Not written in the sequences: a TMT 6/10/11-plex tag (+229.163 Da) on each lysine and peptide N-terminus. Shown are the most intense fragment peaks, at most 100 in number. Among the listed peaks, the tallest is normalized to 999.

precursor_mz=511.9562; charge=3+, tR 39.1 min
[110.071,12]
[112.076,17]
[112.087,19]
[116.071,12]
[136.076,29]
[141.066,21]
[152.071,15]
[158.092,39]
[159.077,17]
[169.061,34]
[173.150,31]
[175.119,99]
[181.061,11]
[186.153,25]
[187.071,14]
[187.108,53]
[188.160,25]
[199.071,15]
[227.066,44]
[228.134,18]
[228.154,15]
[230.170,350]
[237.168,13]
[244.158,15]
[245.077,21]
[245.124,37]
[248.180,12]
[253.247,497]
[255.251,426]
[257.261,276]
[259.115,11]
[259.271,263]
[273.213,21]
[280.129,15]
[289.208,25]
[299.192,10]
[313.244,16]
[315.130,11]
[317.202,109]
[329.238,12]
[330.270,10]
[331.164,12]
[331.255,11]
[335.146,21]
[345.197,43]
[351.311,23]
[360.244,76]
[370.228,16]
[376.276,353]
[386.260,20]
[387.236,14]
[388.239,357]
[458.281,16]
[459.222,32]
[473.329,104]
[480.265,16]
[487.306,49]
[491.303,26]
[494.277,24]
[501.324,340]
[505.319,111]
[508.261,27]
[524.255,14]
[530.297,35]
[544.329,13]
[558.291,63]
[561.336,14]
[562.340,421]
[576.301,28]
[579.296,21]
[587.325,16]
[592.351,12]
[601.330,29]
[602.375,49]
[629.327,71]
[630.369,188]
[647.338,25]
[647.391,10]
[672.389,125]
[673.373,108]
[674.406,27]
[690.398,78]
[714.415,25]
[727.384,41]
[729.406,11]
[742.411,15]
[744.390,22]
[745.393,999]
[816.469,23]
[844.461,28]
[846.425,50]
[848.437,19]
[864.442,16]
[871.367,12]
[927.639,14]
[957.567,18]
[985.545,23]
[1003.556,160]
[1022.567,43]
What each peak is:
376.276: y1
505.319: y2
562.340: y3
690.398: y4
317.202: b1
388.239: b2
501.324: b3
630.369: b4
745.393: b5
844.461: b6
487.306: y2-H2O
244.158: y2-H2O^2
544.329: y3-H2O
672.389: y4-H2O
673.373: y4-NH3
508.261: y7-H2O^2
370.228: b2-H2O
727.384: b5-H2O
289.208: a1
360.244: a2
473.329: a3
602.375: a4
816.469: a6
159.077: internal-GE-CO
169.061: internal-GE-H2O
187.071: internal-GE
227.066: internal-ED-H2O
228.134: internal-VQ
245.077: internal-ED
315.130: internal-QGE
230.170: whole tag
Hits:
- SAIEDVQGEK | high
PTMs: only the fixed ones; Chemical formula: C60[13C]8H114N14[15N]2O23; Monoisotopic mass: 1532.8452 Da; Error: +1.0 ppm; Intensity explained: 57%; Bond coverage: 9 of 9; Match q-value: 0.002; Protein: oligopeptidase A (KIW84_023900, A0A9D5BCB2); Residues: 177-186; Order not fixed by the main ion series: none

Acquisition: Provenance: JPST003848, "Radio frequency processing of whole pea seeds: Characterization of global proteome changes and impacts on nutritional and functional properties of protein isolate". Sample from Lathyrus oleraceus subsp. oleraceus. Sample conditions: material: seed protein isolate. Digestion enzyme: trypsin. Recorded on Q Exactive.